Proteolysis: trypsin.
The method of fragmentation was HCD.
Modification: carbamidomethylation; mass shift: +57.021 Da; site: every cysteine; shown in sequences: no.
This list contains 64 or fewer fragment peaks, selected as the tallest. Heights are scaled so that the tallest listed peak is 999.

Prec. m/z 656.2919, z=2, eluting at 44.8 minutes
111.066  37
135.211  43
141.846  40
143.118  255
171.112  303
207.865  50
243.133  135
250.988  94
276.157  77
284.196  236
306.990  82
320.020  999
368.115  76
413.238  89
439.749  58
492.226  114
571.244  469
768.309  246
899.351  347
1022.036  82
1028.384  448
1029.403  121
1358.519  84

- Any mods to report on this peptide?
  Yes. The peptide carries the following: oxidation on M6.

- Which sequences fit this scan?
  GLLEMM[+15.9949]ETDEK
Probability: 0.95

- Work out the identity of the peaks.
  571.244: y9++
1028.384: y8
899.351: y7
171.112: b2
143.118: a2
768.309: y6
284.196: b3
243.133: int. LE
492.226: y4
413.238: b4
276.157: y2

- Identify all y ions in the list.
  y2, y4, y6, y7, y8 and y9.

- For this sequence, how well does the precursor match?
  m/z calculated: 656.2940. Resulting error: -3.2 ppm.

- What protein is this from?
  Liprin-beta-1 (PPFIBP1, Q86W92), residues 57 to 67.